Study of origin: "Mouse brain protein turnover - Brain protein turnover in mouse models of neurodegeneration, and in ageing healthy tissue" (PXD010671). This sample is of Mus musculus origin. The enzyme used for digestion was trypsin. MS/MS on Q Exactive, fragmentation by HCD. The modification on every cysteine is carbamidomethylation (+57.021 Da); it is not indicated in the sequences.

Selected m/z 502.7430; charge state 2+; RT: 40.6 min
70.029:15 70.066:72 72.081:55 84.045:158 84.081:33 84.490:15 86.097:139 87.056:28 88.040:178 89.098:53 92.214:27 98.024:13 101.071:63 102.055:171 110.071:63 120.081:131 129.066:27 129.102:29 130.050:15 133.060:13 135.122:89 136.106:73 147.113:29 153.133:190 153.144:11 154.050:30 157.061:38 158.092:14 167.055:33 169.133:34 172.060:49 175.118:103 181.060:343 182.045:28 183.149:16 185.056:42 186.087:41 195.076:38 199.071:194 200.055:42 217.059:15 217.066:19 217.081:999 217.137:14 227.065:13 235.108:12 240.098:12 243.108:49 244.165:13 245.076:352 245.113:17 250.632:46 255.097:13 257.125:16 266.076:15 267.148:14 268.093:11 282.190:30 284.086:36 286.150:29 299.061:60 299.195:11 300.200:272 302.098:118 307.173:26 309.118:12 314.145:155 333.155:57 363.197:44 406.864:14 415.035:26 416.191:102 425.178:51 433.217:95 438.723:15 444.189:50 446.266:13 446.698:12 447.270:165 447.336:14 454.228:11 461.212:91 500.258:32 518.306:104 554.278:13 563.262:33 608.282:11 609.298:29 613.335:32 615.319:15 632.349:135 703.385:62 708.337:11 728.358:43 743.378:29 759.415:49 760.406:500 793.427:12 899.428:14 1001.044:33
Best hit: DEGANAFFK[Label:13C(6)] (0.99)
Modified residues: a heavy SILAC label on K9
Molecular formula: C39[13C]6H63N11O15
Theoretical neutral mass: 1003.4706 Da
Precursor error: +0.8 ppm
Protein match: ADP/ATP translocase 1 (Slc25a4, P48962)
Taxon: Mus musculus
Precursor neutral mass: 1003.471 Da
Order not shown by the fragments: D1-E2
Peak annotations: {"84.045": "imm(E-H2O)", "87.056": "imm(N)", "88.040": "a1", "101.071": "int. GA-CO", "102.055": "imm(E)", "120.081": "imm(F)", "129.066": "int. GA", "135.122": "y1-H2O", "136.106": "y1-NH3", "153.133": "y1", "158.092": "int. AN-CO", "186.087": "int. AN", "217.081": "a2", "227.065": "b2-H2O", "243.108": "int. GAN", "245.076": "b2", "257.125": "int. ANA", "282.190": "y2-H2O", "284.086": "b3-H2O", "300.200": "y2", "302.098": "b3", "314.145": "int. GANA", "333.155": "int. NAF", "447.270": "y3", "518.306": "y4", "615.319": "y5-NH3", "632.349": "y5", "703.385": "y6", "743.378": "y7-NH3", "760.406": "y7"}